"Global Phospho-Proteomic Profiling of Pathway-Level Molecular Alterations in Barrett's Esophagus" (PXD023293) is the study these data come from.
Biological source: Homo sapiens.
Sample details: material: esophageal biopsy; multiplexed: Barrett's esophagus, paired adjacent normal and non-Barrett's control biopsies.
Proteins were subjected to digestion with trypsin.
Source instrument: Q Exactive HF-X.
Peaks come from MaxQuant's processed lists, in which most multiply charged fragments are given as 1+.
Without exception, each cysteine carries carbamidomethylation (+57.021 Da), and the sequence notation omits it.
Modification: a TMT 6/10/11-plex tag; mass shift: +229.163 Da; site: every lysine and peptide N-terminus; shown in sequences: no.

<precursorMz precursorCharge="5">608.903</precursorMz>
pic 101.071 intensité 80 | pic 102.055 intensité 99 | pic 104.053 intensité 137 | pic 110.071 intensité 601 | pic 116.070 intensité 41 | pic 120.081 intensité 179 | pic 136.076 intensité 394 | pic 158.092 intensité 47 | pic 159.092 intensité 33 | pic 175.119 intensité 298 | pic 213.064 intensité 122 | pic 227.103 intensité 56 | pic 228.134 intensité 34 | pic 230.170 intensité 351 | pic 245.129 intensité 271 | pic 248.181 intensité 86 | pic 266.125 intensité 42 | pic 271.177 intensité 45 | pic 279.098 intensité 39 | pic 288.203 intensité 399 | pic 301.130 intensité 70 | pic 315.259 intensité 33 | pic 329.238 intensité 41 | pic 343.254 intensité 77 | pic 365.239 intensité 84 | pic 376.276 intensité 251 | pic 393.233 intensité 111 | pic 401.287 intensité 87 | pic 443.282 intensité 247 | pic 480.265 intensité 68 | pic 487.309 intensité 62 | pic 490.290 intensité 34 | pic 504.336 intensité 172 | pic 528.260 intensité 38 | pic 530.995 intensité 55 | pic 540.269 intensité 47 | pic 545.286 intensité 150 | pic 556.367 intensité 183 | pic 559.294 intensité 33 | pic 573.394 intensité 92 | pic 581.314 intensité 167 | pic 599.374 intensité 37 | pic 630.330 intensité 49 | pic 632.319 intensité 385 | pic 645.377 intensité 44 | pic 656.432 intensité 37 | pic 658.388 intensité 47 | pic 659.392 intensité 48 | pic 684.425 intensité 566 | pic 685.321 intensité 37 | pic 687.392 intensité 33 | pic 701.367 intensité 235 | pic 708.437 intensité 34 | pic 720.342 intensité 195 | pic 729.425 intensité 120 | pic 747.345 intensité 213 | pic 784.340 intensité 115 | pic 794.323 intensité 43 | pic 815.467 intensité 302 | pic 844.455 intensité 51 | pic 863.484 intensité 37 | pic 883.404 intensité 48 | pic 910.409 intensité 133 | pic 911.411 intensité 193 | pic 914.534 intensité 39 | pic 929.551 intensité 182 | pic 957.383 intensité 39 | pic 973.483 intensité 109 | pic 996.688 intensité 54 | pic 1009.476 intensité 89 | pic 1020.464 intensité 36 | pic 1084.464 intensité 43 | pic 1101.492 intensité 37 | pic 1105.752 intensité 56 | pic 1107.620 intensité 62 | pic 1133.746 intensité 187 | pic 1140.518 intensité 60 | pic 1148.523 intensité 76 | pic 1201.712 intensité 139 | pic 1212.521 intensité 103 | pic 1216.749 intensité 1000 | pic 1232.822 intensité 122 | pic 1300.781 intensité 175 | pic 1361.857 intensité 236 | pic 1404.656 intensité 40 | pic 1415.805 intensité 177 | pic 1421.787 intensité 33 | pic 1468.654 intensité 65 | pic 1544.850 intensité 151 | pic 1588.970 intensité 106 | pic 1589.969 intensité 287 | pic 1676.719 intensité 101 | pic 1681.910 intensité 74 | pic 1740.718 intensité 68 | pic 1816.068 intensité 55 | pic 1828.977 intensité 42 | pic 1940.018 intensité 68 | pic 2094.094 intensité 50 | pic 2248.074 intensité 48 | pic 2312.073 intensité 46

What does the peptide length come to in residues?
Residue count: 20.

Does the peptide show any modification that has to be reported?
Modified: yes (oxidation on M2).

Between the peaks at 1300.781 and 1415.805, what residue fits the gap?
A gap of 115.024 fits aspartate (D), residue mass 115.027.

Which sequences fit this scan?
YM[Oxidation]EDYHQFHEDVKDAQELLR - almost certain

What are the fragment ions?
imm H (110.071) | y2 (288.203) | imm Y (136.076) | cleaved tag (230.170) | y1 (175.119) | b4-CH4SO (720.342) | imm F (120.081) | y10 (1415.805) | y9 (1300.781) | y11 (1544.850) | y8 (1201.712) | imm M (104.053) | y6 (729.425) | b4 (784.340) | b1 (393.233) | b7 (1212.521) | b11-CH4SO (1676.719) | imm E (102.055) | y3 (401.287) | a1 (365.239) | imm Q (101.071) | b7-CH4SO (1148.523) | y12 (1681.910) | y14-NH3 (1940.018) | b11 (1740.718) | y7 (844.455) | y15 (2094.094) | b14-CH4SO (2248.074) | b5-CH4SO (883.404) | b2 (540.269) | y1-NH3 (158.092) | y5 (658.388) | b14 (2312.073) | y2-NH3 (271.177) | b6 (1084.464) | y13 (1828.977) | b6-CH4SO (1020.464) | int(DVKD) (687.392)